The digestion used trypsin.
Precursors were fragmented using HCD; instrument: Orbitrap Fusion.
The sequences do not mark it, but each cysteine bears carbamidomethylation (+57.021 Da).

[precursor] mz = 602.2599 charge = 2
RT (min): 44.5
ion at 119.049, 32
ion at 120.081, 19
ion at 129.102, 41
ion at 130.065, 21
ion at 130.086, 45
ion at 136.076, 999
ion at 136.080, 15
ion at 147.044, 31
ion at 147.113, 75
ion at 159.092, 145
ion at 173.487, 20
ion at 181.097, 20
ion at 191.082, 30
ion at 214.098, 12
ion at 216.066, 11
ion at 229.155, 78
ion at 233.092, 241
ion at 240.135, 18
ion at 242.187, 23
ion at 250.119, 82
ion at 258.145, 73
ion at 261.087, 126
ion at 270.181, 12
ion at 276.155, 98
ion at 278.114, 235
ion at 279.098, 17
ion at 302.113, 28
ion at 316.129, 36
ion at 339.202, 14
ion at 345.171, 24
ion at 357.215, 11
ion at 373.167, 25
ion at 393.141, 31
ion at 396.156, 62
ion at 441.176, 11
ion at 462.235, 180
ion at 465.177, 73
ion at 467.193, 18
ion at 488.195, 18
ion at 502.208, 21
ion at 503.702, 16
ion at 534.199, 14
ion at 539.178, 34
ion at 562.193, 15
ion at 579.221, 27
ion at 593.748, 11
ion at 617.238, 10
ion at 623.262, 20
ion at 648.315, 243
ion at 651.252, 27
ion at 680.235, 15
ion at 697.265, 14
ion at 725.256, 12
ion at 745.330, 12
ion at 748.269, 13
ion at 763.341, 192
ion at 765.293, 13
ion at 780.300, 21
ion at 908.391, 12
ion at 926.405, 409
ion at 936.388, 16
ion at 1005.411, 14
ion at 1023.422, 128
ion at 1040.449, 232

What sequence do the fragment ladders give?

Given a precursor m/z of 602.2599 and a charge of 2+, the neutral mass equals 1202.505 Da.

From the C-terminus, the y series, with water plus one proton (19.018) as its origin:
y1 147.113: +128.095 = K
y2 276.155: +129.042 = E
y3 462.235: +186.080 = W
y4 648.315: +186.080 = W
y5 763.341: +115.026 = D
y6 926.405: +163.064 = Y
y7 1040.449: +114.044 = N
Interval from the last y ion to the full peptide (MH+): 163.06 = Y

Start at 1.007 (a proton) and follow the b series from the N-terminus:
b2 278.114: +277.107 = perhaps N + Y (order unknown)
b3 441.176: +163.062 = Y

Answer: the peptide is YNYDWWEK, with calculated mass 1202.503 Da.

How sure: 99%
Assignments:
y1-H2O: 129.102
y1-NH3: 130.086
imm Y: 136.076
y1: 147.113
imm W: 159.092
a2: 250.119
y2-H2O: 258.145
b2-NH3: 261.087
y2: 276.155
b2: 278.114
int YD: 279.098
int DW: 302.113
int WE: 316.129
y5-H2O++: 373.167
int NYD: 393.141
b3: 441.176
y3: 462.235
int YDW: 465.177
int DWW: 488.195
int WWE: 502.208
b4-NH3: 539.178
int NYDW: 579.221
p-NH3++: 593.748
int DWWE: 617.238
y4: 648.315
int YDWW: 651.252
b5-NH3: 725.256
y5-H2O: 745.330
y5: 763.341
y6-H2O: 908.391
y6: 926.405
y7-NH3: 1023.422
y7: 1040.449